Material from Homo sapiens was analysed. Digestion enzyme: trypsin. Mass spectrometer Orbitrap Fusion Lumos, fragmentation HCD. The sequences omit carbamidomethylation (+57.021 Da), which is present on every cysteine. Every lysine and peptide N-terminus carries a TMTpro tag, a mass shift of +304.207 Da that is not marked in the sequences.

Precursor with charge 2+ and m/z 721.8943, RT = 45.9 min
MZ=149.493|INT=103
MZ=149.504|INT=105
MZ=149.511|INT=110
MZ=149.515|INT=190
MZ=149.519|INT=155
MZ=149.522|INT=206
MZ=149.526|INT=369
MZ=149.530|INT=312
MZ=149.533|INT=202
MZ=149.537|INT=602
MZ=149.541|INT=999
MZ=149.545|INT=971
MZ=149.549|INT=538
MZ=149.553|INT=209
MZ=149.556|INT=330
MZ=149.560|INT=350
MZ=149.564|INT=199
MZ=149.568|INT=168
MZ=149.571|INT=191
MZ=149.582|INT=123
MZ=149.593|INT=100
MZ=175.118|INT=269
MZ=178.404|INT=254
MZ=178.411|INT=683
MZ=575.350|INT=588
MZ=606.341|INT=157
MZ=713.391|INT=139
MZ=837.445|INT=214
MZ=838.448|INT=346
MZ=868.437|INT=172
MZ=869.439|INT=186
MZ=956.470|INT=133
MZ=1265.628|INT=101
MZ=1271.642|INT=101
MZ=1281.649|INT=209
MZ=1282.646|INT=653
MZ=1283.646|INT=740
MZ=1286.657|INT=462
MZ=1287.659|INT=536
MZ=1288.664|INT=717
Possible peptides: {"SVDFDSLTVR": "90%"}
Calculated monoisotopic mass: 1441.7737 Da
Share of listed intensity explained: 12%
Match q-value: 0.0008
Protein match: CD2-associated protein (CD2AP, Q9Y5K6)
Position in protein: 458-467
Organism: Homo sapiens
Neutral mass: 1441.774 Da
Fragment matches:
175.118,y1
575.350,y5
606.341,b3
837.445,y7
868.437,b5
869.439,b5 isotope